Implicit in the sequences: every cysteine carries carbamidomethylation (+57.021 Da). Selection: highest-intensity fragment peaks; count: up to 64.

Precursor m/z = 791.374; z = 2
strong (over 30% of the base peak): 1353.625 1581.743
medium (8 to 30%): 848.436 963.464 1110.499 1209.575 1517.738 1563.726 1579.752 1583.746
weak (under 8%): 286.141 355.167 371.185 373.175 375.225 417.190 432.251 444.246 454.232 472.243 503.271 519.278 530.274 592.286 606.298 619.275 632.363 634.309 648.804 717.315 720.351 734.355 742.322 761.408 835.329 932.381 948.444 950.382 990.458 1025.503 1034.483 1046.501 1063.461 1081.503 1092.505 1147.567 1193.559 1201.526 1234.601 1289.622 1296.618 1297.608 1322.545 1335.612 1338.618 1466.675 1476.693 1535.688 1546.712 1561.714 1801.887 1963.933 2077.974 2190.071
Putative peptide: DLGSVM[Oxidation]DSELSGDLK, 99%
Modifications: oxidation on M6
Calculated mass: 1580.7240 Da
Explained intensity: 64%
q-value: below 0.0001
Measured neutral mass: 1580.733 Da
What each peak is:
- p, 1581.743
- y13, 1353.625
- y10, 1110.499
- y9, 963.464
- y8, 848.436
- y11, 1209.575
- y5, 519.278
- b5-H2O, 454.232
- y13-H2O, 1335.612
- y6, 632.363
- b4-H2O, 355.167
- y7, 761.408
- y12++, 648.804
- b4, 373.175
- b5, 472.243
- b9, 950.382
- y10-H2O, 1092.505
- y13-CH4SO, 1289.622
- b10, 1063.461
- y10-CH4SO, 1046.501
- b6, 619.275
- a5, 444.246
- b9-H2O, 932.381
- b3, 286.141
- y4, 432.251
- y12, 1296.618
- y3, 375.225
- b13, 1322.545
Looks chimeric with: M[Oxidation]SLSLWQQGTCVR [z=2] - y5 592.286, y6 720.351, b6 734.355, y8 1034.483, y9 1147.567, y10 1234.601

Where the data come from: Organism of origin: Phytophthora nicotianae. Recorded for this sample: material: zoospore flagella membrane fraction; time: zoospore stage; medium: V8 liquid medium, then 2% water agar for 7 days, zoospores released in water; extract: membrane-enriched (Mem-PER), SDS-PAGE gel band in-gel tryptic digest. Enzyme used for proteolysis: trypsin. The data come from timsTOF Pro.